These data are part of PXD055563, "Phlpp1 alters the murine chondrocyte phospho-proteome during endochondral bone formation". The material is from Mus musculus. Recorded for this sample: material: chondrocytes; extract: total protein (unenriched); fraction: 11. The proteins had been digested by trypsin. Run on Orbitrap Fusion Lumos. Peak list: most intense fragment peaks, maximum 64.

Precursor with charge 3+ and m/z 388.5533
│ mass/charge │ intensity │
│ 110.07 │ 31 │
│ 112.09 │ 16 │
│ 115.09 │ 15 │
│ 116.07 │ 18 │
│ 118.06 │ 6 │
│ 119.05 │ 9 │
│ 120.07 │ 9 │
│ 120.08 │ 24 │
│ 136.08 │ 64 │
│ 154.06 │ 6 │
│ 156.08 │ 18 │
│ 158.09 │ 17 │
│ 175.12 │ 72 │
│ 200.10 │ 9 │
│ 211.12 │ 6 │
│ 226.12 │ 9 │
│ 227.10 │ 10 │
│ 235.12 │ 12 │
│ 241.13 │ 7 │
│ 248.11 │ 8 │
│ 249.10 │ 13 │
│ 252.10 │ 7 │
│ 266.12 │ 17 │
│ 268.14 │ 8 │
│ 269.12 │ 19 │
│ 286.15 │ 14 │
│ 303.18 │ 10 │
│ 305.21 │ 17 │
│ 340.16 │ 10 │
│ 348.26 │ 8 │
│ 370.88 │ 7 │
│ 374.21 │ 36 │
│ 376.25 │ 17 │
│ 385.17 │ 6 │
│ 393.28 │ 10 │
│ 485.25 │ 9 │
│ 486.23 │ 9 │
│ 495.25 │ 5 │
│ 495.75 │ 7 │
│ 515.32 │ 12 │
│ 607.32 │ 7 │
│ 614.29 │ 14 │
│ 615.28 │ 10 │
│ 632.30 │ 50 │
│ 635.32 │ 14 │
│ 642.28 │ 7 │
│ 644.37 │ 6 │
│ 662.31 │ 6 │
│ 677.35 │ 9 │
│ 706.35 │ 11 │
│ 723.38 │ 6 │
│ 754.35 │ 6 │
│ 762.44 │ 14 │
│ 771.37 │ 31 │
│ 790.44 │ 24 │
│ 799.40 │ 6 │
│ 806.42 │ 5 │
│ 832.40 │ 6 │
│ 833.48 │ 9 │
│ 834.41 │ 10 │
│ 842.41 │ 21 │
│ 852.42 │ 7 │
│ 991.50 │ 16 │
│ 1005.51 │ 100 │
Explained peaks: [(112.09, "imm R-NH3"), (158.09, "y1-NH3"), (175.12, "y1"), (286.15, "y2-NH3"), (303.18, "y2"), (305.21, "intact tag"), (348.26, "a1"), (374.21, "y3"), (376.25, "b1"), (485.25, "y4-H2O"), (486.23, "y4-NH3"), (515.32, "b2-NH3"), (614.29, "y5-H2O"), (615.28, "y5-NH3"), (632.30, "y5"), (644.37, "b3-NH3"), (762.44, "a4"), (771.37, "y6-NH3"), (790.44, "b4")]
Candidate sequences:
  (tmtpro)-AREEAQR - 99%
Modifications: a TMTpro tag on the N-terminus | Precursor mass error: +0.1 ppm | Cleavages seen: 5 of 6 | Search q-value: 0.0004 | Protein: U3 small nucleolar ribonucleoprotein protein IMP4 (Imp4, Q8VHZ7) | Precursor neutral mass: 1162.638 Da